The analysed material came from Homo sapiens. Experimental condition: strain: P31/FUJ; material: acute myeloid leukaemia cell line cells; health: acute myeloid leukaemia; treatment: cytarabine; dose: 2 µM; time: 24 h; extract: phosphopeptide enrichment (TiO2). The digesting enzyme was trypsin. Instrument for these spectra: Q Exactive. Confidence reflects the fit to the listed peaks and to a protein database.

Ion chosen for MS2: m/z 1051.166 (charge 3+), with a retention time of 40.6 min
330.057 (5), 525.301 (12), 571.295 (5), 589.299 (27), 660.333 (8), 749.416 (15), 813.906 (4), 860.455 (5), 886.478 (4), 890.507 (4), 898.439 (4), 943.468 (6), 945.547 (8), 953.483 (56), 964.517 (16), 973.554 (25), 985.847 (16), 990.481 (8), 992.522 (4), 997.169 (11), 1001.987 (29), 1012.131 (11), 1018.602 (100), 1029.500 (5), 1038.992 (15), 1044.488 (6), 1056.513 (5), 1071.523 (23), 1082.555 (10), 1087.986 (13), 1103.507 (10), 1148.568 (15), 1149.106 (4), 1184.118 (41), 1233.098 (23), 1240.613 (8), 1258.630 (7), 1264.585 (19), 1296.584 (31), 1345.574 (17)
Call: KQELANSSDATLPDRPLS[Phospho]PPLT[Phospho]APPTM[Oxidation]K 60% / none of these 40%
Observed mass: 3150.476 Da
Marked peaks: [(589.299, "y5"), (660.333, "y6"), (1044.488, "b10"), (1258.630, "b12"), (813.906, "b15++"), (525.301, "y5-CH4SO"), (571.295, "y5-H2O"), (898.439, "y16-H3PO4++"), (1240.613, "b12-H2O"), (953.483, "b18-H3PO4++"), (1233.098, "b23-H3PO4++")]